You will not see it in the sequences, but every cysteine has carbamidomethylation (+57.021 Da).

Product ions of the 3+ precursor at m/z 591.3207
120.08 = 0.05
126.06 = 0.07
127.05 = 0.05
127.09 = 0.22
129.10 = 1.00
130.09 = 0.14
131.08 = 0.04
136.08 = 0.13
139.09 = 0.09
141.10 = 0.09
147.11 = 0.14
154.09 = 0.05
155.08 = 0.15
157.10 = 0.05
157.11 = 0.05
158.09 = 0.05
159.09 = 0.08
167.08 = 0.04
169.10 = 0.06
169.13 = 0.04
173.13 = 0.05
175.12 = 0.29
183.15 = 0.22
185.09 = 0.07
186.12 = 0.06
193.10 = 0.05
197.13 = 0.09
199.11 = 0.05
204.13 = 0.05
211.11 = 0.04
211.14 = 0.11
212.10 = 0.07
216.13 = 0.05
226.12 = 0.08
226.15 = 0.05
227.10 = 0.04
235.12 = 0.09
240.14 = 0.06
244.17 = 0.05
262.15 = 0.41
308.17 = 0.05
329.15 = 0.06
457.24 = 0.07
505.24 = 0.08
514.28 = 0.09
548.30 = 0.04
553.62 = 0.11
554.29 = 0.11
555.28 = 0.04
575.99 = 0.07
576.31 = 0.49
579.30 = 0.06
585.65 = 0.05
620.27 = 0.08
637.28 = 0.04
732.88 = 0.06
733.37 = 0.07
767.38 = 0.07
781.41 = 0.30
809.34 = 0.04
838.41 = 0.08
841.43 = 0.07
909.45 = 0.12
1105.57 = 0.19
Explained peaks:
  147.11 y(1)
  579.30 y(5)
  767.38 y(7)
  838.41 y(8)
  909.45 y(9)
  1105.57 y(11)
  732.88 y(15)++
  781.41 y(16)++
  553.62 y(17)+++
  211.14 b(2)
  129.10 y(1)-H2O
  130.09 y(1)-NH3
  183.15 a(2)
  585.65 prec-NH3+++
  329.15 int(PSGS)
  457.24 int(PSGSK)
  554.29 int(PPSGSK)
Peptide: LPPSGSKPVAASTCSGKK
Assignment confidence: good
Modified residues: only the fixed ones | Molecular formula: C75H130N22O25S | Error: +5.9 ppm | Intensity explained: 41% | Bonds covered: 9 of 17 | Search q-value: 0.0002 | Protein: Protein regulator of cytokinesis 1 (PRC1, O43663) | Position in protein: 518-535 | Protein's organism: Homo sapiens | Precursor neutral mass: 1770.940 Da

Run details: Origin (species): Homo sapiens. Conditions of this sample: strain: Panc-1; material: pancreatic ductal adenocarcinoma cells; treatment: pull-down with bait Flag-PAI-1; extract: anti-Flag immunoprecipitate. The sample was digested using trypsin. Data were collected with HCD fragmentation on Q Exactive Plus.